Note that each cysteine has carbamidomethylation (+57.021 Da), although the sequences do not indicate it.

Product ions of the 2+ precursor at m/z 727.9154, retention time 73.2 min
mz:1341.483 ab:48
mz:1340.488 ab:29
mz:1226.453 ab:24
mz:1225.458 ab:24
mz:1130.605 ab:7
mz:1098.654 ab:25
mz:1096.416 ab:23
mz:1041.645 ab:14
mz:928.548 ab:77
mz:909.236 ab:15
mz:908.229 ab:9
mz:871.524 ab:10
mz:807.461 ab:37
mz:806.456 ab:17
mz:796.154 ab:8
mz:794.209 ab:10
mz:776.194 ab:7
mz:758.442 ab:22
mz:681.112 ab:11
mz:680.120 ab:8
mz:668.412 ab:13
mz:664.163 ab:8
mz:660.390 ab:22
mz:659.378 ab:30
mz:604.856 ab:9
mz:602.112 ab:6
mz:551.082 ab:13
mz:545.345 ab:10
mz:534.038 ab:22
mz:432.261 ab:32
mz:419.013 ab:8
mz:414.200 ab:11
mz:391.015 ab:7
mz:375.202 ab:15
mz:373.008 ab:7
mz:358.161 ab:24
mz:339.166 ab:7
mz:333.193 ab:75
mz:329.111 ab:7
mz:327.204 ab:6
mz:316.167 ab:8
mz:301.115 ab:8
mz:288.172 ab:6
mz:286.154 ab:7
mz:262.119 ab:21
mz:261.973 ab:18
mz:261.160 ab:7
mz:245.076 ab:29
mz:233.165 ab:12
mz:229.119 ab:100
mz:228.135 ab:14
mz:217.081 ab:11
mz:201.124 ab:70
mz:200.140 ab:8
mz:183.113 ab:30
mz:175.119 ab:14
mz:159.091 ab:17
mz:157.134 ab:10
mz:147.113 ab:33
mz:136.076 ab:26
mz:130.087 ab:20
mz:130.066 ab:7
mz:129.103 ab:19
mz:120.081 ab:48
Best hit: LDQGIGLVLEELR
Estimated probability: 99%
PTMs: none | Chemical formula: C64H111N17O21 | Error: +1.5 ppm | Bonds covered: 8 of 12 | Precursor neutral mass: 1453.816 Da | Order taken from the database: L1-D2, L9-L12
Ions assigned: 175.119: y1 | 201.124: a2 | 228.135: int GIG | 229.119: b2 | 301.115: int DQG | 339.166: b3-H2O | 414.200: b4 | 604.856: y11-H2O++ | 659.378: y5 | 758.442: y6 | 871.524: y7 | 928.548: y8 | 1098.654: y10

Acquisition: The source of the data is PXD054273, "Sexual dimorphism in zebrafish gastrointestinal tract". Organism(s): Danio rerio. GI tract homogenized in 1% SDS with sonication; proteins run ~2 cm into 12% SDS-PAGE, in-gel reduction, alkylation and trypsin digestion; peptides extracted with formic acid/acetonitrile; label-free LC-MS/MS on Q Exactive HF. Sample details: material: gastrointestinal tract. Enzyme: trypsin. MS2 spectra: HCD, acquired on Q Exactive HF.